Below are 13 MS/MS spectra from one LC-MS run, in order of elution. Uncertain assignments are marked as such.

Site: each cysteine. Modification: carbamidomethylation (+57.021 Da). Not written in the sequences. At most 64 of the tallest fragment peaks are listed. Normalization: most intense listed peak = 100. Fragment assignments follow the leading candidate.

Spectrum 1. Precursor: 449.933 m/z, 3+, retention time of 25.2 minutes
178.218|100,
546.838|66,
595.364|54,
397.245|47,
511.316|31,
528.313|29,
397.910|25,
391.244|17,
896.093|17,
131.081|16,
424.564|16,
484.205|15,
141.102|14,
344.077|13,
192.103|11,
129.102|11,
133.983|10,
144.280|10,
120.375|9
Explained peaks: no ion series assigned
Suggested sequence: unidentified

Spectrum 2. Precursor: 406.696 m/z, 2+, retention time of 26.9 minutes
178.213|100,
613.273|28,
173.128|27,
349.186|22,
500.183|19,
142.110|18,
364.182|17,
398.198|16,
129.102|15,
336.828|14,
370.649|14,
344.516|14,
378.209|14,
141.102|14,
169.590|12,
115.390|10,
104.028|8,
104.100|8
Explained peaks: no ion series assigned
Suggested sequence: no confident match

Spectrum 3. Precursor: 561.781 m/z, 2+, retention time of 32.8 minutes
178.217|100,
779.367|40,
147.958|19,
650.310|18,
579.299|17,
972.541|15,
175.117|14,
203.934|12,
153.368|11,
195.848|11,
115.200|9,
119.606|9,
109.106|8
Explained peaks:
m/z 175.12: y1
m/z 579.30: y4
m/z 779.37: y6
Suggested sequence: TK[GG]EAEFQR
Confidence in the match: 0.80
Close rivals: something else (0.20)

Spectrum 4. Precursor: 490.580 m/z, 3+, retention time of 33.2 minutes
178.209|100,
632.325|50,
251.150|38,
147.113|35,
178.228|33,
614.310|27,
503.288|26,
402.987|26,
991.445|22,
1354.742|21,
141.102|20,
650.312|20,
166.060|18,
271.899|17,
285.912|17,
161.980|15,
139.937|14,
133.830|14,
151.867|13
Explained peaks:
m/z 147.11: y1
m/z 251.15: b2
m/z 503.29: y4
m/z 614.31: y5-H2O
m/z 632.33: y5
Suggested sequence: IHEDTK[GG]EINEK
Confidence in the match: 0.90

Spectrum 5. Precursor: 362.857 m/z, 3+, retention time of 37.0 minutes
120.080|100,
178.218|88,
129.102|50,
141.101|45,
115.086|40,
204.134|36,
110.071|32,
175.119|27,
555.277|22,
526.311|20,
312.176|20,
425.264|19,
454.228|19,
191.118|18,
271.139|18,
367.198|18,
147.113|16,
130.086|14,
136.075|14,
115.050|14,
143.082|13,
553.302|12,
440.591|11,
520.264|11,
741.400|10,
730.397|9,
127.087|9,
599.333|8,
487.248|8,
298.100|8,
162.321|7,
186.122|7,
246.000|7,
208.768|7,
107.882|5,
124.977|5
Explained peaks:
m/z 115.09: a2
m/z 120.08: immonium F
m/z 129.10: y1-H2O
m/z 130.09: y1-NH3
m/z 136.08: immonium Y
m/z 143.08: b2
m/z 147.11: y1
m/z 186.12: y2-H2O
m/z 204.13: y2
m/z 367.20: y3
m/z 454.23: y4
m/z 555.28: y5
Suggested sequence: AAFK[GG]TSYGK
Confidence in the match: 0.95

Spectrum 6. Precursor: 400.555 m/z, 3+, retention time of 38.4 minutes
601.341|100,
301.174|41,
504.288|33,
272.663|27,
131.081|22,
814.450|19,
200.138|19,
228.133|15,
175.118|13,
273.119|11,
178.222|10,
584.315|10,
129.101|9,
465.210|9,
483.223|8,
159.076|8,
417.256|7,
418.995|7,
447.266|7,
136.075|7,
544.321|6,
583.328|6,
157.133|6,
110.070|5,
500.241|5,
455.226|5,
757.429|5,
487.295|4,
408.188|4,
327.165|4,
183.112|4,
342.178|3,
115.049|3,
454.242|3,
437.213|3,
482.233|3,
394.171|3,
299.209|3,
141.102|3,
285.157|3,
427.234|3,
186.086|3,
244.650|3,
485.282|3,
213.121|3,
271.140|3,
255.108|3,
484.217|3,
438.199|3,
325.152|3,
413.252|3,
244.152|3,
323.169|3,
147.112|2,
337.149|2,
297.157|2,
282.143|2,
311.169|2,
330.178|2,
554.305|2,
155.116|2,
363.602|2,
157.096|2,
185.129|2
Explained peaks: no ion series assigned
Suggested sequence: no reliable match

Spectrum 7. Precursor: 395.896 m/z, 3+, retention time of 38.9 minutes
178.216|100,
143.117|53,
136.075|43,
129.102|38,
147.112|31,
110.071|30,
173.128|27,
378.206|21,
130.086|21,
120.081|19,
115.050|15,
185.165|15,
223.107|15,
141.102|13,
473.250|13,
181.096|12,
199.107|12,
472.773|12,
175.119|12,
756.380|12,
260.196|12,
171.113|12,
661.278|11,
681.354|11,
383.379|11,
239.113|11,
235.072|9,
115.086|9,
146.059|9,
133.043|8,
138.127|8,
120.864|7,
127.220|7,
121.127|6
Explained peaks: no ion series assigned
Suggested sequence: no reliable match

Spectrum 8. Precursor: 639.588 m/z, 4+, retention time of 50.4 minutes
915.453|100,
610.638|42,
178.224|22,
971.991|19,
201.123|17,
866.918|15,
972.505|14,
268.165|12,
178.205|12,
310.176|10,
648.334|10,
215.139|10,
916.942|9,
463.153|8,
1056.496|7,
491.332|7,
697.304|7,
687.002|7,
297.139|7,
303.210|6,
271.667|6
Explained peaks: no ion series assigned
Suggested sequence: none found

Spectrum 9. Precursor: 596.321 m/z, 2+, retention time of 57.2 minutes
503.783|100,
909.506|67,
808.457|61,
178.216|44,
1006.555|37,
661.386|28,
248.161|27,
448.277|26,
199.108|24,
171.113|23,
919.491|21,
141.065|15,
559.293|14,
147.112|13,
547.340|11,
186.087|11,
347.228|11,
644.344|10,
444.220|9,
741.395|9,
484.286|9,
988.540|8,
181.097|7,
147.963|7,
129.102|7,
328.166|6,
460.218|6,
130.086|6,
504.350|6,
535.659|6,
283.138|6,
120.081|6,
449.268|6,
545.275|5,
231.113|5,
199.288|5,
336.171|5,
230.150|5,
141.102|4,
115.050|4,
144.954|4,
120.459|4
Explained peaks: no ion series assigned
Suggested sequence: unassigned

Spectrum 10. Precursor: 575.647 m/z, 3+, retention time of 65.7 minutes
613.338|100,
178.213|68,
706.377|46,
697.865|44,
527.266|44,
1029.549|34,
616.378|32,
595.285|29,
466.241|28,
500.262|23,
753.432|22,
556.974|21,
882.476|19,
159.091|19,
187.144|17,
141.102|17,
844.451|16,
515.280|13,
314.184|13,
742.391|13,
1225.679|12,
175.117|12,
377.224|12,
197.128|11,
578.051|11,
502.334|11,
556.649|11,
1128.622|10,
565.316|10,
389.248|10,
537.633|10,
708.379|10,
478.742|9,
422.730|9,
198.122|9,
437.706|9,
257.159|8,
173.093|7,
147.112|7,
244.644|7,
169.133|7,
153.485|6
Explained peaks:
m/z 147.11: y1
m/z 389.25: y2
m/z 500.26: b5
m/z 613.34: y9²⁺
m/z 1128.62: y8
m/z 1225.68: y9
Suggested sequence: SARNAPGFLKMYK[GG]K
Confidence in the match: 0.40
Close rivals: SARNAPGFLK[GG]MYKK (0.05); something else (0.55)
Localization is not certain.

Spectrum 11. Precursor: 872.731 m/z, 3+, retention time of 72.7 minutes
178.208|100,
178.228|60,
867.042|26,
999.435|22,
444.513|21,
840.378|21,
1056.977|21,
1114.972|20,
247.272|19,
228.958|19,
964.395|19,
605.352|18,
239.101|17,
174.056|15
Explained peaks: no ion series assigned
Suggested sequence: no reliable match

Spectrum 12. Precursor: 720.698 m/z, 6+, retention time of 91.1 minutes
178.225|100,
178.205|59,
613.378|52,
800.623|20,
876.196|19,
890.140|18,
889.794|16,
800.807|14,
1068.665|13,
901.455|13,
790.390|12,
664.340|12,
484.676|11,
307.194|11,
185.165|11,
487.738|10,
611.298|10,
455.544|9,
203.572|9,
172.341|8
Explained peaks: no ion series assigned
Suggested sequence: no reliable match

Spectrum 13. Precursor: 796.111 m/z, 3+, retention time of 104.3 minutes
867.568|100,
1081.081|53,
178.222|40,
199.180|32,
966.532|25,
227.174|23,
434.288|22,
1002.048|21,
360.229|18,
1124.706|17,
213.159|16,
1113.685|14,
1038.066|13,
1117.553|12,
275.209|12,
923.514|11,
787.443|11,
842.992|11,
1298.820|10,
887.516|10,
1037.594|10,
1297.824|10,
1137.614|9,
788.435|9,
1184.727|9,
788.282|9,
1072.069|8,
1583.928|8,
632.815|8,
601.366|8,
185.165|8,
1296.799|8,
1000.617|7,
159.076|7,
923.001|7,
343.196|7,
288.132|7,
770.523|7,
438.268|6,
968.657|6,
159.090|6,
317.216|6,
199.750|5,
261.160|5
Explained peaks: no ion series assigned
Suggested sequence: no peptide assigned

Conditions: The sample was prepared from Homo sapiens. Recorded for this sample: strain: HEK293T; material: cells; genotype: mysterin RING finger mutant (H4014N) overexpression; extract: K-ε-GG ubiquitin remnant peptide enrichment. The peptides result from digestion with trypsin. Instrument: Orbitrap Fusion Lumos (fragmentation by HCD).